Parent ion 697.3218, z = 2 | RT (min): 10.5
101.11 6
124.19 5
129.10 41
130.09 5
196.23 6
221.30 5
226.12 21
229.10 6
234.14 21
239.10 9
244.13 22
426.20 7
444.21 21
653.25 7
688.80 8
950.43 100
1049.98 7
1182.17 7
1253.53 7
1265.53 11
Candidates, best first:
#1 KDAEPQSDSTTSK (fairly confident)
Modified residues: none | Calculated mass: 1392.6369 Da | Error: -5.6 ppm | Share of listed intensity explained: 82% | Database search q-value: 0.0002 | Taxon: Saccharomyces cerevisiae | Neutral mass: 1392.629 Da
Ions assigned: 101.11 [a1+]; 129.10 [y1-H2O+]; 130.09 [y1-NH3+]; 226.12 [b2-H2O+]; 234.14 [y2+]; 244.13 [b2+]; 426.20 [b4-H2O+]; 444.21 [b4+]; 688.80 [precursor-NH3++]; 950.43 [y9+]; 1265.53 [y12+]

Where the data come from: Sample species: Saccharomyces cerevisiae. The sample: strain: S288c (ATCC 204508); material: tryptic digest of whole cells with spiked-in protein digests; spike-in mixture: sample 1. Proteolysis was carried out with trypsin. Which instrument and fragmentation? Q Exactive and HCD.